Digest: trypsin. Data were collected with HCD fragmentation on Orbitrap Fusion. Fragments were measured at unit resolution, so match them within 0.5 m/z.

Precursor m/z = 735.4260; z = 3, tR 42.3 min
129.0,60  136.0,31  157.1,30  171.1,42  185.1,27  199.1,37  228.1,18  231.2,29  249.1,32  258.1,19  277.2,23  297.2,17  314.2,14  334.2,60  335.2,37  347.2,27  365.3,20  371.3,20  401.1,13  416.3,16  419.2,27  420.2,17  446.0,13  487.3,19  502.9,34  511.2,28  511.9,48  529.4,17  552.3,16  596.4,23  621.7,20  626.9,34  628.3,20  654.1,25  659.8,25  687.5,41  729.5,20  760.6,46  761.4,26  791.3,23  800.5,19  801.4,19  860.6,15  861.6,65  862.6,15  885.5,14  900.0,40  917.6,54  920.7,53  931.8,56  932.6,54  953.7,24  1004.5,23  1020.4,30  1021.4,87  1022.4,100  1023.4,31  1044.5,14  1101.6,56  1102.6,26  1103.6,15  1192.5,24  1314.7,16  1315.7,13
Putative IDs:
1) VKHPSEIVNVGDEITVKVLK, probability 0.99
Chemical formula: C99H170N26O30
Calculated monoisotopic mass: 2203.2576 Da
Precursor mass error: -0.7 ppm
Matched intensity: 28%
Bonds covered: 10 of 19
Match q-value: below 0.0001
Measured neutral mass: 2203.256 Da
Peak labels:
* 129.0 = y1-H2O
* 228.1 = b2
* 347.2 = b3-H2O
* 365.3 = b3
* 401.1 = y11+++ or y7++
* 446.0 = b8++
* 487.3 = y4
* 502.9 = b9++
* 552.3 = b10++
* 659.8 = y18+++
* 687.5 = y6
* 729.5 = prec-H2O+++
* 791.3 = b7
* 800.5 = y7
* 920.7 = y17++
* 1004.5 = b9
* 1044.5 = y9
* 1101.6 = y10
* 1102.6 = y10 isotope
* 1314.7 = y12
* 1315.7 = y12 isotope